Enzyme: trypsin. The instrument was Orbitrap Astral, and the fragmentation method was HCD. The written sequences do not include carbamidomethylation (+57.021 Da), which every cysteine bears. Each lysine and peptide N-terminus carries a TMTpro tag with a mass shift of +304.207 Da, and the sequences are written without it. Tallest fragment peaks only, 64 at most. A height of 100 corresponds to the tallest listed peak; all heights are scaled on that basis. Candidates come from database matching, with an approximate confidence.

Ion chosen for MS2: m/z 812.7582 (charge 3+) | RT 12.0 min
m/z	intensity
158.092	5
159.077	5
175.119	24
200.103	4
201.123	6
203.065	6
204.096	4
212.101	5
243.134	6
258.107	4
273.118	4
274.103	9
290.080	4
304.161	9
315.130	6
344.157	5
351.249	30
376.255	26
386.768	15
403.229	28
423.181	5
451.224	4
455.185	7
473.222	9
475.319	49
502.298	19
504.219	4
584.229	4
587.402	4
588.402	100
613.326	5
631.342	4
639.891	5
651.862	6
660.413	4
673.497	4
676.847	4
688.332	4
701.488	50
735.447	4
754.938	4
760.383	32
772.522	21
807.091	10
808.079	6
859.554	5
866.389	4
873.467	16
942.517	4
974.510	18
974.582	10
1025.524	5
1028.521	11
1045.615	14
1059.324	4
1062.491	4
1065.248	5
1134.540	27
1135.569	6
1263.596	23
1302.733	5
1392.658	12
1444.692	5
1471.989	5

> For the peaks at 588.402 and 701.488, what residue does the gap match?
A difference of 113.086 is observed; it matches leucine or isoleucine (L/I), residue mass 113.084.

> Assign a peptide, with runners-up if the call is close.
{"AVLLASDAQECTLEEVVER": 0.99}

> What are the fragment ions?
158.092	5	y1-NH3
159.077	5	int AS
175.119	24	y1
200.103	4	int AQ
201.123	6	?
203.065	6	int SD
204.096	4	?
212.101	5	?
243.134	6	int LE
258.107	4	int QE
273.118	4	?
274.103	9	int ASD
290.080	4	int EC
304.161	9	y2
315.130	6	int DAQ
344.157	5	?
351.249	30	?
376.255	26	b1
386.768	15	?
403.229	28	y3
423.181	5	?
451.224	4	?
455.185	7	?
473.222	9	int TLEE
475.319	49	b2
502.298	19	y4
504.219	4	?
584.229	4	?
587.402	4	?
588.402	100	b3
613.326	5	y5-H2O
631.342	4	y5
639.891	5	?
651.862	6	?
660.413	4	?
673.497	4	a4
676.847	4	?
688.332	4	?
701.488	50	b4
735.447	4	?
754.938	4	?
760.383	32	y6
772.522	21	b5
807.091	10	parent-NH3³⁺
808.079	6	?
859.554	5	b6
866.389	4	?
873.467	16	y7
942.517	4	?
974.510	18	y8
974.582	10	b7
1025.524	5	?
1028.521	11	?
1045.615	14	b8
1059.324	4	?
1062.491	4	?
1065.248	5	?
1134.540	27	y9
1135.569	6	?
1263.596	23	y10
1302.733	5	b10
1392.658	12	?
1444.692	5	y12-H2O
1471.989	5	?

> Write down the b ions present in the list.
b1, b2, b3, b4, b5, b6, b7, b8 and b10.

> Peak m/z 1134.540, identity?
Peak m/z 1134.540 -> y9: the last 9 residues (CTLEEVVER), charge 1+.